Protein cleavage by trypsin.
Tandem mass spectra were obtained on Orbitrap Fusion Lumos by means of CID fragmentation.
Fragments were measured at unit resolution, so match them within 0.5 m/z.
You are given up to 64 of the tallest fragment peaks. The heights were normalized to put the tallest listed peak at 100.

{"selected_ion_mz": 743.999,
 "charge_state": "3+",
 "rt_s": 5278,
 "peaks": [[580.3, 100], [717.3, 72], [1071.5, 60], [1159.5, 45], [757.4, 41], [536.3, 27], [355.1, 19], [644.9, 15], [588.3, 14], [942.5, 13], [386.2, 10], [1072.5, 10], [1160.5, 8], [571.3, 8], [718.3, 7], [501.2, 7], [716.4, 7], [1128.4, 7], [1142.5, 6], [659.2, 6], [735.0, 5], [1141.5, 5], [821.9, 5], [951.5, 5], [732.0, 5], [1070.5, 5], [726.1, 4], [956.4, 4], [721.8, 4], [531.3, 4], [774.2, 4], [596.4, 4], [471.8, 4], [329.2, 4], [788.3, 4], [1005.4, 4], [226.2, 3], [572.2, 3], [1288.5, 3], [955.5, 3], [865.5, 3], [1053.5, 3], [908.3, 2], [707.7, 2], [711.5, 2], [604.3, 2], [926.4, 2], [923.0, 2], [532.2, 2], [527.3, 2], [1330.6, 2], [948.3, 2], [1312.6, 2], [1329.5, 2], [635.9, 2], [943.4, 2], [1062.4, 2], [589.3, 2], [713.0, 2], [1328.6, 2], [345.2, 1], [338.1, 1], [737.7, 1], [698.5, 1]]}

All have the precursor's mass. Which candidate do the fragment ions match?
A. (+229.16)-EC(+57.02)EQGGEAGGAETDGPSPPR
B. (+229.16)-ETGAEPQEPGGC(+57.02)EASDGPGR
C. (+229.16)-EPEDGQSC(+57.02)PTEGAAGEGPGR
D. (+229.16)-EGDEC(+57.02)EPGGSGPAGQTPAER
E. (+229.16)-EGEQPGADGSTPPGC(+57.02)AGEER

The answer is B, (+229.16)-ETGAEPQEPGGC(+57.02)EASDGPGR.

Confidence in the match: 0.99
Assigned peaks:
y3 329.2
y4 386.2
y5 501.2
b8^2+ 536.3
y12^2+ 580.3
y6 or b4 588.3
b10-18^2+ 604.3
y13^2+ 644.9
y7 659.2
b5 717.3
b5 13C 718.3
b12^2+ 721.8
y15^2+ 757.4
y8 788.3
b15^2+ 865.5
b16^2+ 923.0
b7 942.5
b7 13C 943.4
y9 948.3
b17^2+ 951.5
y10 1005.4
b8-18 1053.5
y11 1062.4
b8 1071.5
b8 13C 1072.5
y12-18 1141.5
y12 1159.5
y12 13C 1160.5
y13 1288.5